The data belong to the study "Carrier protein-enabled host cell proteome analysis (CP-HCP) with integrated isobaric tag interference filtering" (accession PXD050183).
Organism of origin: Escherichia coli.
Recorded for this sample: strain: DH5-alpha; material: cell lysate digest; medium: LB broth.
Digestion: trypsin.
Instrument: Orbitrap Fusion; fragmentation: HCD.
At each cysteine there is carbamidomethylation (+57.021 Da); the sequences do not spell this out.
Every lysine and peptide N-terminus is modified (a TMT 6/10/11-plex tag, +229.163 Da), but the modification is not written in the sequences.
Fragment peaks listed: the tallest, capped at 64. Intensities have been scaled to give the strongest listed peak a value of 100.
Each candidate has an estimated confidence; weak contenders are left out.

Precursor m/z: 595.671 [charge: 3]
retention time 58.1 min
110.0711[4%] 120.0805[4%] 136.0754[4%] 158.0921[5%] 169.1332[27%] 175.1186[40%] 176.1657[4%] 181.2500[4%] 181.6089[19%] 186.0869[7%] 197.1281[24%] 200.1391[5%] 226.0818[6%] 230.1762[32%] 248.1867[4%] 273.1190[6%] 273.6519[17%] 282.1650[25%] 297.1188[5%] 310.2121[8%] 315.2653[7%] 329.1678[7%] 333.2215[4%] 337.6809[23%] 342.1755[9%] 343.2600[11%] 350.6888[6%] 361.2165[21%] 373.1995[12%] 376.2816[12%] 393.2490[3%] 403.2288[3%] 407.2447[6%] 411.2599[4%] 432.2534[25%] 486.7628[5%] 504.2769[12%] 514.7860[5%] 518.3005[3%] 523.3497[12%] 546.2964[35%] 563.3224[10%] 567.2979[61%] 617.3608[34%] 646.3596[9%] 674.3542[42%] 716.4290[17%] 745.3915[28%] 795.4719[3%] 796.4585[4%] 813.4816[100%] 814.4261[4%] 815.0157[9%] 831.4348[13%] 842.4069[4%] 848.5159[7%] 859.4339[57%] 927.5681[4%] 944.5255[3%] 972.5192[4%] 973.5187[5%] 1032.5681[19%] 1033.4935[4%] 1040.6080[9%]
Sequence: MANQANIPVITLDR
Certainty: 99%
PTMs: only the fixed ones
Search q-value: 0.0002
Protein match: Ribose import binding protein RbsB (rbsB, P02925)
Location: 102-115
Taxon: Escherichia coli
Measured neutral mass: 1783.991 Da
Order taken from the database: M1-A2, L12-D13
Fragment assignments:
158.0921 → y1-NH3
169.1332 → int PV-CO
175.1186 → y1
186.0869 → int AN
197.1281 → int PV
273.1190 → y2-NH3
310.2121 → int IPV
403.2288 → y3
407.2447 → y7 2+
411.2599 → int PVIT
432.2534 → b2
504.2769 → y4
518.3005 → a3
546.2964 → b3
617.3608 → y5
674.3542 → b4
716.4290 → y6
745.3915 → b5
795.4719 → y7-H2O
796.4585 → y7-NH3
813.4816 → y7
831.4348 → a6
842.4069 → b6-NH3
859.4339 → b6
972.5192 → b7
973.5187 → b7 M+1
1040.6080 → y9